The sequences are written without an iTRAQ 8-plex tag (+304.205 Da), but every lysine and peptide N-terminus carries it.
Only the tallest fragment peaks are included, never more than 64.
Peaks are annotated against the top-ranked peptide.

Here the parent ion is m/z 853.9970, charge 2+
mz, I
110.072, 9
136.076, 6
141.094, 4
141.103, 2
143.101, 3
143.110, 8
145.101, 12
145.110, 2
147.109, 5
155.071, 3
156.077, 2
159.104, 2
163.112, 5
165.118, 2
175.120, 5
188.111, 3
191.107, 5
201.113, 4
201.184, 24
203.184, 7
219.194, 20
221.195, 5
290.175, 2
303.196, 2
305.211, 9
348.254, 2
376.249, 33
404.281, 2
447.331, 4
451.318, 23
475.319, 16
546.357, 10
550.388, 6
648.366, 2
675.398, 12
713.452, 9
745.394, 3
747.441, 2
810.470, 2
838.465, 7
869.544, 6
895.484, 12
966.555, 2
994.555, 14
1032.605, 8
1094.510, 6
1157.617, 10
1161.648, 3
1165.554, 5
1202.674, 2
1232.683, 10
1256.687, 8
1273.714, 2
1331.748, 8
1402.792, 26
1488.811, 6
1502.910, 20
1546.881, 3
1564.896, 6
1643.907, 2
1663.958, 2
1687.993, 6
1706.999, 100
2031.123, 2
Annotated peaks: 451.318 (y1), 550.388 (y2), 713.452 (y3), 869.544 (y5), 1032.605 (y6), 1161.648 (y7), 1232.683 (y8), 1331.748 (y9), 376.249 (b1), 475.319 (b2), 546.357 (b3), 675.398 (b4), 838.465 (b5), 895.484 (b6), 994.555 (b7), 1157.617 (b8), 1256.687 (b9), 348.254 (a1), 810.470 (a5), 966.555 (a7), 1706.999 (precursor), 136.076 (imm Y), 305.211 (cleaved tag)
Peptide: AVAEYGVYVK
Match probability: 0.99
PTMs: only the fixed ones | Chemical formula: C66[13C]14H127N17[15N]2O21 | Theoretical neutral mass: 1705.9864 Da | Error: -4.1 ppm | Matched intensity: 57% | Bonds covered: 9 of 9 | Termini: one end was not made by the enzyme | Order taken from the database: none

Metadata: The biological source of the sample is Homo sapiens. Experimental condition: material: wound scraping; clinical group: neuropathic diabetic foot ulcer. The digestion used trypsin. The data come from Q Exactive. The peak lists were processed by MaxQuant, which moves fragments of known charge to their 1+ m/z.